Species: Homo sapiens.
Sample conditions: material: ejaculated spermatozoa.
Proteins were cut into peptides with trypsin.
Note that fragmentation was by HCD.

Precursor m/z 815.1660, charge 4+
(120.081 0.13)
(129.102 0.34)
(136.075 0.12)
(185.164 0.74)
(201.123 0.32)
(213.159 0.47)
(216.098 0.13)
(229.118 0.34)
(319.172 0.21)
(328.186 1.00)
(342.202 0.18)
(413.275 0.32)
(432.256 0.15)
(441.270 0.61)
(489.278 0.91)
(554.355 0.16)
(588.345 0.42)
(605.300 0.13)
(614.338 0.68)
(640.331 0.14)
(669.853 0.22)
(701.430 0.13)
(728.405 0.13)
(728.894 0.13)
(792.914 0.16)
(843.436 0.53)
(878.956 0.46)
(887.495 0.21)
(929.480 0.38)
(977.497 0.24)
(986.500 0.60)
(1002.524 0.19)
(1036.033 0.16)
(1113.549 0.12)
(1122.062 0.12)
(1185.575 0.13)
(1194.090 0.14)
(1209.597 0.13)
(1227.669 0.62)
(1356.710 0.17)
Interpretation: IVDIIDTTGSGDVNTATEVEPKDGEIVGLSGR (0.99)
Modified residues: none
Formula: C137H229N37O54
Matched intensity: 91%
Cleavages seen: 21 of 31
From protein: Tripeptidyl-peptidase 2 (TPP2, P29144)
Position in protein: 64-95
Neutral mass: 3256.635 Da
Stretches of unproven order: I1-V2, D6-T8, G9-S10, G11-D12, E18-V19, P21-K22, G24-E25, S30-R32
Peak annotations:
a2	185.164
internal LS	201.123
b2	213.159
internal NT	216.098
internal DI	229.118
y3	319.172
b3	328.186
internal DII	342.202
a4	413.275
y4	432.256
b4	441.270
y5	489.278
b5	554.355
y6	588.345
y12^2	614.338
internal PKDGEI	640.331
y13-H2O^2	669.853
y7	701.430
y15^2	792.914
y16^2	843.436
y17^2	878.956
y9	887.495
y18^2	929.480
y29^3	977.497
y19^2	986.500
y10	1002.524
y20^2	1036.033
y22-NH3^2	1113.549
y22^2	1122.062
y24-NH3^2	1185.575
y24^2	1194.090
y12	1227.669
y13	1356.710